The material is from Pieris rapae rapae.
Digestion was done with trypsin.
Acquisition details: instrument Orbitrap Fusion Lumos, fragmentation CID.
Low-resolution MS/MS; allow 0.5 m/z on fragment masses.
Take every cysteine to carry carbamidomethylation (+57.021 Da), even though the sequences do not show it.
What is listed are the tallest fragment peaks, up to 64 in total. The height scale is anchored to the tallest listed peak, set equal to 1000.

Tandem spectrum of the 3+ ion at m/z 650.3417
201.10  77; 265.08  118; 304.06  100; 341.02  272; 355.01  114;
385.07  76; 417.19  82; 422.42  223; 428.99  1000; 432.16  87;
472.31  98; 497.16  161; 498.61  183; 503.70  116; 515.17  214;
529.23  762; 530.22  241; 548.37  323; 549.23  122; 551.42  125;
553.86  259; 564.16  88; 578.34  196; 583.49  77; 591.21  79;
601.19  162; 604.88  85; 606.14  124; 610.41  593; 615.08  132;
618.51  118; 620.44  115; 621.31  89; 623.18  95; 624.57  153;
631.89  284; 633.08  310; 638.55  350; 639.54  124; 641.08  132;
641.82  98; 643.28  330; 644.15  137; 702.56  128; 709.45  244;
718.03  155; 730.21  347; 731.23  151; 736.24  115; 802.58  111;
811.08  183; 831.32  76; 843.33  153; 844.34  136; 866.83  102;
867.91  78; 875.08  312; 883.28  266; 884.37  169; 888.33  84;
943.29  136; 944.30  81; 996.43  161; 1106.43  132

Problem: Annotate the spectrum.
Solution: y_4 432.16 | y_5 529.23 | y_5++ 265.08 | y_6 643.28 | y_7 730.21 | y_8 843.33 | y_8++ 422.42 | y_9++ 503.70 | y_12++ 718.03 | y_14++ 811.08 | y_15++ 875.08 | b_2 201.10 | b_5 515.17 | b_8 943.29 | b_8++ 472.31 | b_9 1106.43 | b_9++ 553.86 | b_10++ 610.41 | b_15++ 831.32 | b_5-H2O 497.16 | y_5 isotope 530.22 | y_7 isotope 731.23 | b_8 isotope 944.30

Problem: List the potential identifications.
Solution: SLQSVEWLYISNPSGIR (secure, 99%)

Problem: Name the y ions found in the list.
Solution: y4, y5, y6, y7, y8, y9, y12, y14 and y15.